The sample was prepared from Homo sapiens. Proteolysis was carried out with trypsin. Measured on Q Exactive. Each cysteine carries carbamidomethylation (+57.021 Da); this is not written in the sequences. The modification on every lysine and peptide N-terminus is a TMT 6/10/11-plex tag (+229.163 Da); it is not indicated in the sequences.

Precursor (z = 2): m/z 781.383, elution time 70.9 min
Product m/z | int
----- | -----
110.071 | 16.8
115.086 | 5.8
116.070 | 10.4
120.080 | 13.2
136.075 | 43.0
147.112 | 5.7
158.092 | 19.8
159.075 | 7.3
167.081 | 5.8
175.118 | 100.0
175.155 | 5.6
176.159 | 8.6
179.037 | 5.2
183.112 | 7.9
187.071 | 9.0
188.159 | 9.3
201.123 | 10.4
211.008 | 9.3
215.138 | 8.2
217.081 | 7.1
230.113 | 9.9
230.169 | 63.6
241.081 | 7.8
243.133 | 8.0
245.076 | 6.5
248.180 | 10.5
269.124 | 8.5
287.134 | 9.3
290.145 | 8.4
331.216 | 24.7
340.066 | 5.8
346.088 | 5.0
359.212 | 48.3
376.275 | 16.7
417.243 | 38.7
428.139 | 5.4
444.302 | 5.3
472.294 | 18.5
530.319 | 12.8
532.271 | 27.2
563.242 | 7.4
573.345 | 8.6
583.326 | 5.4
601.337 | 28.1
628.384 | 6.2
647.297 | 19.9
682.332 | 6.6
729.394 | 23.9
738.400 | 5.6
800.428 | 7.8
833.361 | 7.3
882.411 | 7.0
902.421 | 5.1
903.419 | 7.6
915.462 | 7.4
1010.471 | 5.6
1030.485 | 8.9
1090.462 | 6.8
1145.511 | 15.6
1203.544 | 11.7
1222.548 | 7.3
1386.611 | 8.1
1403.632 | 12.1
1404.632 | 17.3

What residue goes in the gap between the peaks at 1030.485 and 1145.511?
gap=115.026; residue=aspartate (D); residue mass=115.027

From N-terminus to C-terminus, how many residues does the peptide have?
Residues: 11.

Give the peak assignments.
175.12 [y1] | 417.24 [y3] | 532.27 [y4] | 647.30 [y5] | 833.36 [y7] | 1090.46 [y9] | 1203.54 [y10] | 359.21 [b1] | 472.29 [b2] | 601.34 [b3] | 729.39 [b4] | 800.43 [b5] | 915.46 [b6] | 1030.49 [b7] | 1145.51 [b8] | 158.09 [y1-NH3] | 287.13 [y2-NH3] | 583.33 [b3-H2O] | 331.22 [a1] | 444.30 [a2] | 573.35 [a3] | 159.08 [int. AN[+0.9840]-CO] | 187.07 [int. AN[+0.9840]] | 215.14 [int. LE-CO] | 243.13 [int. LE] | 346.09 [int. N[+0.9840]DD] | 230.17 [whole tag]

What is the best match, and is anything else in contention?
1) ELEQAN[+0.9840]DDLER (0.99)

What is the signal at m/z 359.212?
The peak at m/z 359.212 is b1: the first residue (E), charge 1+.

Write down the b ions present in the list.
b1, b2, b3, b4, b5, b6, b7 and b8.

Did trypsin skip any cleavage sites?
No missed sites.

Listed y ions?
y1, y3, y4, y5, y7, y9 and y10.